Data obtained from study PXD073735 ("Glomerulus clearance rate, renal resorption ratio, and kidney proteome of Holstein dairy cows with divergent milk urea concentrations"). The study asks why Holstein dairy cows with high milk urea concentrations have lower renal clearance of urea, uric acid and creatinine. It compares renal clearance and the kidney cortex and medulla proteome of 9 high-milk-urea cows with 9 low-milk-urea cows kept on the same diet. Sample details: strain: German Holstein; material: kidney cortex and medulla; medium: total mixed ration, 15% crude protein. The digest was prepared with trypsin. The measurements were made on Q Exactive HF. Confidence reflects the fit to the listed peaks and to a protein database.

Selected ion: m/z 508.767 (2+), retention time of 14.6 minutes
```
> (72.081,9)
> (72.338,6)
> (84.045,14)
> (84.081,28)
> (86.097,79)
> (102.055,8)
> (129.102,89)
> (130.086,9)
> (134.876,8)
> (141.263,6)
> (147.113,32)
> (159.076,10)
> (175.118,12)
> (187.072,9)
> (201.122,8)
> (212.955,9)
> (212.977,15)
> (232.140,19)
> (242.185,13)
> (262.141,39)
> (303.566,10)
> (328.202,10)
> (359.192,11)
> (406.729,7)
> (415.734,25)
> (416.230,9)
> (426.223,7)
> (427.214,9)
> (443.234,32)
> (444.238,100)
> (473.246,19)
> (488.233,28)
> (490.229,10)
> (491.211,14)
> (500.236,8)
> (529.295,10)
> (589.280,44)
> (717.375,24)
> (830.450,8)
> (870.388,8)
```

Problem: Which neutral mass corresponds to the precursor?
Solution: 1015.519 Da, where the mass equals 2 times (m/z − 1.00728).

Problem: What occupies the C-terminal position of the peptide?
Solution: Residue: lysine (K).

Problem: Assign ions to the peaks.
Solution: 129.102 y1-H2O | 86.097 Imm-L/I | 589.280 y5 | 262.141 y2 | 147.113 y1 | 84.081 Imm-K-NH3 | 488.233 y4 | 415.734 y7++ | 717.375 y6 | 473.246 y8++ | 84.045 Imm-E-H2O | 242.185 IK internal | 359.192 y6++ | 529.295 b5 | 159.076 a2 | 130.086 y1-NH3 | 187.072 b2 | 102.055 Imm-E | 830.450 y7 | 406.729 y7-H2O++

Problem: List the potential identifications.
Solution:
- ADIKTPEDK, 99%

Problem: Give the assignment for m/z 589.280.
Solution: m/z 589.280 is due to y5, that is, the last 5 residues (TPEDK), charge 1+.

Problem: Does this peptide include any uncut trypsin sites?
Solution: 1: after K4.